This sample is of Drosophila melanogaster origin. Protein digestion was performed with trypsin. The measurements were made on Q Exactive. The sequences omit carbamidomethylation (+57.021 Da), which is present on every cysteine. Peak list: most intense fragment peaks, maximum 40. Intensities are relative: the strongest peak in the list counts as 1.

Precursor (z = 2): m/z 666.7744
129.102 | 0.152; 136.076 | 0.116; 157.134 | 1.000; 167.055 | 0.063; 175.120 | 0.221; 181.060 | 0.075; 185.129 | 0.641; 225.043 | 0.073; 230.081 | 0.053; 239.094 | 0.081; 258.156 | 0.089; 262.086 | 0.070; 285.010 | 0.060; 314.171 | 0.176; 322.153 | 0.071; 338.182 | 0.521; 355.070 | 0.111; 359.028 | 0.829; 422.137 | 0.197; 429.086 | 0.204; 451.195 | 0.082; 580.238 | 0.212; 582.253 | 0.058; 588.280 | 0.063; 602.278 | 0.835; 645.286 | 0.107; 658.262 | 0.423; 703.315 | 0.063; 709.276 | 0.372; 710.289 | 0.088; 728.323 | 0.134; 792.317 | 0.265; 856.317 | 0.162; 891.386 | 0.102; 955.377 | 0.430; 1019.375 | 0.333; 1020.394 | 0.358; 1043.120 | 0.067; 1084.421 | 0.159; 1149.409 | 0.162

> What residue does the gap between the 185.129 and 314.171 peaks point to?
The residue matching the gap of 129.042 is glutamate (E), residue mass 129.043.

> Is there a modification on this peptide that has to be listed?
Yes (oxidation on M5 and oxidation on M9).

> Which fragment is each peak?
y1 +R 175.120
y2 +M(ox) 322.153
y3 +E 451.195
y4 +E 580.238
y5 +E 709.276
y6 +M(ox) 856.317
y7 +Y 1019.375
b2 +AL 185.129
b3 +E 314.171
y2-CH4SO 258.156
y5-CH4SO 645.286
y6-CH4SO 792.317
y7-CH4SO 955.377
y8-CH4SO 1084.421
a2 157.134
precursor-NH3^2 658.262
imm Y 136.076

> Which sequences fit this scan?
ALEYM(ox)EEEM(ox)R
Assignment confidence: 0.99

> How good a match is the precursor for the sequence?
Computed m/z 666.7760, giving -2.3 ppm error.